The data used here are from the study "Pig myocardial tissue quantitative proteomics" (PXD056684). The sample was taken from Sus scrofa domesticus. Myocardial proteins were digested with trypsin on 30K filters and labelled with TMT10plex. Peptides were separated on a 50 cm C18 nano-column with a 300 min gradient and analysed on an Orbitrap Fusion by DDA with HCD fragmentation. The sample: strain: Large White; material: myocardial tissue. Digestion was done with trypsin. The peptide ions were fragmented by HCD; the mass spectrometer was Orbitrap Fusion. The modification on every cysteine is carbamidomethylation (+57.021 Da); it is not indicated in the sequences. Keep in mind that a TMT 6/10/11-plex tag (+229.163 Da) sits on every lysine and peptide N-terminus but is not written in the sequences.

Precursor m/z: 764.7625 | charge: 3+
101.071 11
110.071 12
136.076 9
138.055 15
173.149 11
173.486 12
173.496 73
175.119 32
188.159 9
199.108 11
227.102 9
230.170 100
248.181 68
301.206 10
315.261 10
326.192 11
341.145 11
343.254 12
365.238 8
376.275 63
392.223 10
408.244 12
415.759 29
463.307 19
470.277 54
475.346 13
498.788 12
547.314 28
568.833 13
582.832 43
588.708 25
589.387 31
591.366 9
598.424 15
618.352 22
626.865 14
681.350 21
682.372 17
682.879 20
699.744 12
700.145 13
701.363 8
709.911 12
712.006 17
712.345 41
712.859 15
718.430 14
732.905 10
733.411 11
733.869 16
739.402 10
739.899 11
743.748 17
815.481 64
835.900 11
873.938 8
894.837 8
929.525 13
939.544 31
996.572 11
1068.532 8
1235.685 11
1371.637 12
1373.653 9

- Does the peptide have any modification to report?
  None.

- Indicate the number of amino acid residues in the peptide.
  Number of residues: 17.

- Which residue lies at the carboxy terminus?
  Lysine [K].

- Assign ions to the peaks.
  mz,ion
101.07,imm Q
230.17,intact tag
341.15,internal NPE
376.28,y1
408.24,y5++
470.28,b6++
475.35,y2
498.79,b7++
547.31,b8++
582.83,b9++
589.39,y3
598.42,b3
618.35,b10++
718.43,y4
739.40,b12++
739.90,b12++ 13C
815.48,y5
929.53,y6
939.54,b6
996.57,b7
1235.69,b10

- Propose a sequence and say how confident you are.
  RVIPEDGPAAQNPENVK (firm)